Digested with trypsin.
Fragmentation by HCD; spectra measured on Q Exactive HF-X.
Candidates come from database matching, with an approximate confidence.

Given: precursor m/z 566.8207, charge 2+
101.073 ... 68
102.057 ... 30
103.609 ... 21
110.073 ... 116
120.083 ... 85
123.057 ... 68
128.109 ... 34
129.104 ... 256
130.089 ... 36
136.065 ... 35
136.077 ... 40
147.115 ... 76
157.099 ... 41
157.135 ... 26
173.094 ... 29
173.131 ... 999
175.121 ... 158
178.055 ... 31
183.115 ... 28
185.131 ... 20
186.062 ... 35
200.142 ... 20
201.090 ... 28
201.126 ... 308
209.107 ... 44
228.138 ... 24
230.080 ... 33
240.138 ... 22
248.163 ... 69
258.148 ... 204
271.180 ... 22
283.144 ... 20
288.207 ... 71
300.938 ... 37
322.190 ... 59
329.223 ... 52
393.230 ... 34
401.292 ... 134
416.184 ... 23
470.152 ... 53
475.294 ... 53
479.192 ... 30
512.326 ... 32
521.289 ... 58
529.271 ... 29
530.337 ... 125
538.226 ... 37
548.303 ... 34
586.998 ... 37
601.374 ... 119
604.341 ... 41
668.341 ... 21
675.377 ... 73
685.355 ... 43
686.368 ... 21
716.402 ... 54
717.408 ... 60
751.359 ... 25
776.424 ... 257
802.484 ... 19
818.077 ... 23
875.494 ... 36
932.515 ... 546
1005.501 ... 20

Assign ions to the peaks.
147.115 [y(1) +K]; 248.163 [y(2) +T]; 475.294 [y(4) +NI]; 604.341 [y(5) +E]; 675.377 [y(6) +A]; 776.424 [y(7) +T]; 875.494 [y(8) +V]; 932.515 [y(9) +G]; 201.126 [b(2) +TV]; 258.148 [b(3) +G]; 129.104 [y(1)-H2O]; 130.089 [y(1)-NH3]; 183.115 [b(2)-H2O]; 240.138 [b(3)-H2O]; 173.131 [a(2)]; 157.099 [int VG]; 173.094 [int TA]; 200.142 [int NI-CO]; 201.090 [int AE]; 228.138 [int NI]; 416.184 [int TAEN]; 102.057 [immonium E]

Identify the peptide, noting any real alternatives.
TVGVTAENITK
Chance of being right: 0.99